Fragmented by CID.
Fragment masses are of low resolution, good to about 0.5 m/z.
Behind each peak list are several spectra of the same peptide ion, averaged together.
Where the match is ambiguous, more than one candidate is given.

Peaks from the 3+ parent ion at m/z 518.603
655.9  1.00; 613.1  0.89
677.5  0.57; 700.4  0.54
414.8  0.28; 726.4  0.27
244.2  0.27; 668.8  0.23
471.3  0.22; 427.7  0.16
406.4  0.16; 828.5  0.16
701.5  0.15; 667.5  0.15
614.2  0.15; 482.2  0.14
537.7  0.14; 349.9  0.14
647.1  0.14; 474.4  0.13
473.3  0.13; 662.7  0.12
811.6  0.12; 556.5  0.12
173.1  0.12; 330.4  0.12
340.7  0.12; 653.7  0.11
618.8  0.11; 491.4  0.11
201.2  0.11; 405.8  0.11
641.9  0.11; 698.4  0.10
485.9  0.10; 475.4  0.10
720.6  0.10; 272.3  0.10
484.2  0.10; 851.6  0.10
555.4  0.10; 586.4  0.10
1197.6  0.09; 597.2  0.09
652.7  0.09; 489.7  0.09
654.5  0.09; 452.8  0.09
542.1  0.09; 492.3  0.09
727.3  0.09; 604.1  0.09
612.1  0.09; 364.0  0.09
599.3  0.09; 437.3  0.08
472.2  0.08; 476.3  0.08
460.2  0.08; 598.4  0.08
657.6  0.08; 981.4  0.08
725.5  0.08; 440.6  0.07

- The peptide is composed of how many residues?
  13 amino acid residues.

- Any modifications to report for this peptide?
  Negative.

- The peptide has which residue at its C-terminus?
  Lysine [K].

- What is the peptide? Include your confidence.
  SIEPWLQNDNIPK, 99%

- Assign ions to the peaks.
  - 655.9: b11^2+
- 613.1: y10^2+
- 677.5: y11^2+
- 700.4: y6
- 414.8: y7^2+
- 726.4: b6
- 244.2: y2
- 471.3: y4
- 427.7: b7^2+
- 828.5: y7
- 701.5: y6 M+1
- 173.1: a2
- 201.2: b2
- 586.4: y5
- 1197.6: b10
- 727.3: b6 M+1
- 364.0: b6^2+
- 599.3: b10^2+
- 472.2: y4 M+1

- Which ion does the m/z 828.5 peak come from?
  For m/z 828.5, the assignment is y7: the last 7 residues (QNDNIPK), charge 1+.